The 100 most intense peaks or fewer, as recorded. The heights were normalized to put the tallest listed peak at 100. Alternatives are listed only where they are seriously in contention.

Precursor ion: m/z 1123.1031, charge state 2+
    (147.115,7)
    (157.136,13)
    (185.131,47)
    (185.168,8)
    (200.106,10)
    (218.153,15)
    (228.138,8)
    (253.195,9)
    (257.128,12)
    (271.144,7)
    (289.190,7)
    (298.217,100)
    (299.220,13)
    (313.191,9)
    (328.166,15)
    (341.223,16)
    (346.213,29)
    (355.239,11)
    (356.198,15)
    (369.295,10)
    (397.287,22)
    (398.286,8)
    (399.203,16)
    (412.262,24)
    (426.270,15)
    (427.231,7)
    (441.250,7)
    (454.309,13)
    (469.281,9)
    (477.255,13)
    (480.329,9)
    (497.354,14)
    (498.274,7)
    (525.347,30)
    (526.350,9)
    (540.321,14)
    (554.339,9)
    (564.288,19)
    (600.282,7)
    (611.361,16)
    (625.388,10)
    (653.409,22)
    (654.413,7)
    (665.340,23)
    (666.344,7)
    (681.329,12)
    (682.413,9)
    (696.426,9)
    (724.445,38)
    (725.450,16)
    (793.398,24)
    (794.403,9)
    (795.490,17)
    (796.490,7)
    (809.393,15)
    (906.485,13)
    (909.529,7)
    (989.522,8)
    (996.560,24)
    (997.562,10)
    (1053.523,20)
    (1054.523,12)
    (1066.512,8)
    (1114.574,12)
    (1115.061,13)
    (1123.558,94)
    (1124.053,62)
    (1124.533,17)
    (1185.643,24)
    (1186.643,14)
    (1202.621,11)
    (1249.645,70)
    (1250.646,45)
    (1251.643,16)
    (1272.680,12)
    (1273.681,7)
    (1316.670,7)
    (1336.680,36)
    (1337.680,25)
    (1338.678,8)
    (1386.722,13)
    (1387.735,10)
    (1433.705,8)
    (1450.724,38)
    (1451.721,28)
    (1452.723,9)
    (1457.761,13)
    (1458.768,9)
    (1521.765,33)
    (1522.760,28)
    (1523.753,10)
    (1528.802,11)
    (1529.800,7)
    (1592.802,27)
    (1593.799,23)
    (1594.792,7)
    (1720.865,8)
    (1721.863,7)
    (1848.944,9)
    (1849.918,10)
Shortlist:
- AILVGAQAANSPVM[Oxidation]IQTSMGAAK	0.99
Modified residues: oxidation on M14
Elemental formula: C95H165N27O31S2
Precursor error: +13.8 ppm
Intensity explained: 72%
Bonds covered: 20 of 22
Protein match: Fructose-1,6-bisphosphate aldolase, class II (fba, A0A2R7ZQQ4)
Residues: 33-55
Organism: Carnobacterium divergens
Precursor neutral mass: 2244.192 Da
Stretches of unproven order: A1-I2, P12-V13
Annotated peaks: 147.115 (y1), 157.136 (a2), 185.131 (b2), 200.106 (int(AQ)), 218.153 (y2), 228.138 (int(VGA)), 257.128 (int(GAQ)), 271.144 (int(AQA)), 289.190 (y3), 298.217 (b3), 299.220 (b3 13C), 328.166 (int(GAQA)), 341.223 (int(LVGA)), 346.213 (y4), 356.198 (int(VGAQ)), 369.295 (a4), 397.287 (b4), 454.309 (b5), 477.255 (y5), 497.354 (a6), 525.347 (b6), 526.350 (b6 13C), 564.288 (y6), 653.409 (b7), 654.413 (b7 13C), 665.340 (y7), 666.344 (y7 13C), 724.445 (b8), 725.450 (b8 13C), 793.398 (y8), 794.403 (y8 13C), 795.490 (b9), 796.490 (b9 13C), 906.485 (y9), 909.529 (b10), 989.522 (y10-CH4SO), 996.560 (b11), 997.562 (b11 13C), 1053.523 (y10), 1054.523 (y10 13C), 1185.643 (y12-CH4SO), 1186.643 (y12-CH4SO 13C), 1249.645 (y12), 1250.646 (y12 13C), 1251.643 (y12 13C2), 1272.680 (y13-CH4SO), 1273.681 (y13-CH4SO 13C), 1336.680 (y13), 1337.680 (y13 13C), 1338.678 (y13 13C2), 1386.722 (y14-CH4SO), 1387.735 (y14-CH4SO 13C), 1433.705 (y14-NH3), 1450.724 (y14), 1451.721 (y14 13C), 1452.723 (y14 13C2), 1457.761 (y15-CH4SO), 1458.768 (y15-CH4SO 13C), 1521.765 (y15), 1522.760 (y15 13C), 1523.753 (y15 13C2), 1528.802 (y16-CH4SO), 1529.800 (y16-CH4SO 13C), 1592.802 (y16), 1593.799 (y16 13C), 1594.792 (y16 13C2), 1720.865 (y17), 1721.863 (y17 13C)

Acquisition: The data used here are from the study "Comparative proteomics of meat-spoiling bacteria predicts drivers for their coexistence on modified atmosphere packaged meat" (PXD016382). Experimental condition: material: bacterial cells; medium: meat simulation medium; time: exponential growth phase. Proteins were proteolysed with trypsin. The peptide ions were fragmented by HCD; the mass spectrometer was Q Exactive HF-X.